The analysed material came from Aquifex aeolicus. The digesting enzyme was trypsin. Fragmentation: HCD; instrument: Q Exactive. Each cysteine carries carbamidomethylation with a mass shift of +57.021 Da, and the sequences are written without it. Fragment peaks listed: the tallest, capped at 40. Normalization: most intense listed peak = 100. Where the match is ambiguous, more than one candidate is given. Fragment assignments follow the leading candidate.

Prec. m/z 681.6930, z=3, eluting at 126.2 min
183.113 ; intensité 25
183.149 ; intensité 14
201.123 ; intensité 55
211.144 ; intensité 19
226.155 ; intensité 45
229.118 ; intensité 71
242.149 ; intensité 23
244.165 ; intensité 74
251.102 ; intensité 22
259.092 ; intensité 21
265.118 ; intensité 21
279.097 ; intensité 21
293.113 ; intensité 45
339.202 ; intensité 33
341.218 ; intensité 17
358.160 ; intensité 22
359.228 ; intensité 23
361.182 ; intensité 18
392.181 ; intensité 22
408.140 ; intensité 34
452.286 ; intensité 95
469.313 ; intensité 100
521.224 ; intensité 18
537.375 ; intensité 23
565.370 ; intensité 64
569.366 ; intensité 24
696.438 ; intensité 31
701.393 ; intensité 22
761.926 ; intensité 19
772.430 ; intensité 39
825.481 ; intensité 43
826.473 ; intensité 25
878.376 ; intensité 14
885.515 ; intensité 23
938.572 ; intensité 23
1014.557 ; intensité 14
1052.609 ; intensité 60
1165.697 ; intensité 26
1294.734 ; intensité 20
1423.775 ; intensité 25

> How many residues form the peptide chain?
It contains 17 residues.

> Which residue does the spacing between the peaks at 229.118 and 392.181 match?
The gap comes to 163.063. The residue that fits is tyrosine (Y), residue mass 163.063.

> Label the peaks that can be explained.
244.165 is y(2), 469.313 is y(4), 696.438 is y(6), 825.481 is y(7), 938.572 is y(8), 1052.609 is y(9), 1165.697 is y(10), 1294.734 is y(11), 1423.775 is y(12), 761.926 is y(13)(2+), 229.118 is b(2), 392.181 is b(3), 521.224 is b(4), 878.376 is b(7), 226.155 is y(2)-H2O, 452.286 is y(4)-NH3, 565.370 is y(5)-NH3, 201.123 is a(2), 183.149 is int(IP-CO), 211.144 is int(IP), 251.102 is int(DY-CO), 259.092 is int(EE), 265.118 is int(YE-CO), 279.097 is int(DY), 293.113 is int(YE), 341.218 is int(INL), 358.160 is int(EVE), 408.140 is int(DYE)

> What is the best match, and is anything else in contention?
  IDYEVEEINLENIPKPK | confident